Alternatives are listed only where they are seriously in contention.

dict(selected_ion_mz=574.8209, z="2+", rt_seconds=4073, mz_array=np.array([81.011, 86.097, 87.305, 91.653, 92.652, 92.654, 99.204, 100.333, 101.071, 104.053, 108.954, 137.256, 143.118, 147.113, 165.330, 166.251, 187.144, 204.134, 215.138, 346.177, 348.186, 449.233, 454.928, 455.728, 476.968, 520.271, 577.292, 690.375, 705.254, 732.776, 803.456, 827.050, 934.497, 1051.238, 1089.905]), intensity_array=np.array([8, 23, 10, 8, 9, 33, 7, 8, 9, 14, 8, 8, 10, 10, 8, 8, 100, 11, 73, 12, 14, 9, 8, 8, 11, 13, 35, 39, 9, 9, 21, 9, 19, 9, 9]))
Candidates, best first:
#1 TIMLLGATGSGK | 99%
Modified residues: none
Elemental formula: C49H89N13O16S
Calculated mass: 1147.6271 Da
Precursor mass error: +0.1 ppm
Explained intensity: 66%
From protein: Uncharacterized LOC115571939 (LOC115571939, A0A671WYR0)
Peaks accounted for: [(147.11, "y1"), (204.13, "y2"), (348.19, "y4"), (449.23, "y5"), (520.27, "y6"), (577.29, "y7"), (690.38, "y8"), (803.46, "y9"), (934.50, "y10"), (215.14, "b2"), (346.18, "b3"), (187.14, "a2"), (86.10, "immonium L/I"), (104.05, "immonium M")]

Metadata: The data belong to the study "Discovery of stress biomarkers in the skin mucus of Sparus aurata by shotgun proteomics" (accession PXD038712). Taxon: Sparus aurata. Enzyme used for proteolysis: trypsin. MS instrument: Q Exactive.